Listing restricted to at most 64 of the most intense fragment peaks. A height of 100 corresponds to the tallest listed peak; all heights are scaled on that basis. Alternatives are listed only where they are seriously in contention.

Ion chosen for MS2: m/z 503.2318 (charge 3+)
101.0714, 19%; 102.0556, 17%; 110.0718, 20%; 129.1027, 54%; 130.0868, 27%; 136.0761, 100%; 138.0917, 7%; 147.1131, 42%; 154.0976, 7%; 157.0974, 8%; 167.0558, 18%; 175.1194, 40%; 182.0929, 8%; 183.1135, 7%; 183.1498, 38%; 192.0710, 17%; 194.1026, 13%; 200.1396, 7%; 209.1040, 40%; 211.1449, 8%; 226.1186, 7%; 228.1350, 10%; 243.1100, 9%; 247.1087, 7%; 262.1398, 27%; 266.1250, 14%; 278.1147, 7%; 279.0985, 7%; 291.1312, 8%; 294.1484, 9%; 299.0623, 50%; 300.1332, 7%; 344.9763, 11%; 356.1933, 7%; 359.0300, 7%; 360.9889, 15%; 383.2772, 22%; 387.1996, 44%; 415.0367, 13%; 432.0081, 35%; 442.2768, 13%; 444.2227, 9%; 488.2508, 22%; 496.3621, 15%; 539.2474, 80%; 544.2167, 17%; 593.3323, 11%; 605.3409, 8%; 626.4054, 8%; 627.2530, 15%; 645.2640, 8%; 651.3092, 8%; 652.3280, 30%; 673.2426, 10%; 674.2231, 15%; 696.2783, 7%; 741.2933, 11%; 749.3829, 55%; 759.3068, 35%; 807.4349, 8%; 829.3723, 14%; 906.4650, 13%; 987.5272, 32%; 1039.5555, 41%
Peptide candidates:
  AHGYDTNPIGGYDK (confidence 99%)
Theoretical neutral mass: 1506.6739 Da; Matched intensity: 51%; Bond coverage: 9 of 13; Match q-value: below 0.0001; Protein match: Putative NAD(P)H nitroreductase YdgI (ydgI, P96707); Protein positions: 152-165; Species: Bacillus subtilis
Fragment annotation:
110.07 → Imm-H
129.10 → y(1)-H2O
130.09 → y(1)-NH3
136.08 → Imm-Y
147.11 → y(1)
183.15 → PI-CO internal
209.10 → b(2)
211.14 → PI internal
228.14 → IGG internal
262.14 → y(2)
266.13 → b(3)
278.11 → GGY internal
279.10 → YD internal
488.25 → PIGGY internal
539.25 → y(5)
544.22 → b(5)
627.25 → b(6)-H2O
645.26 → b(6)
652.33 → y(6)
741.29 → b(7)-H2O
749.38 → y(7)
759.31 → b(7)

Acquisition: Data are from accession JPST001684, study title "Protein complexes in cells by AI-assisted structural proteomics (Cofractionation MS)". Taxonomy: Bacillus subtilis subsp. subtilis str. 168. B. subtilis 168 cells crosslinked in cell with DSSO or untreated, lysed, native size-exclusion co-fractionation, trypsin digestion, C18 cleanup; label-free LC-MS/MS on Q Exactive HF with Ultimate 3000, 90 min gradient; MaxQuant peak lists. The sample: strain: 168. The proteins had been digested by trypsin.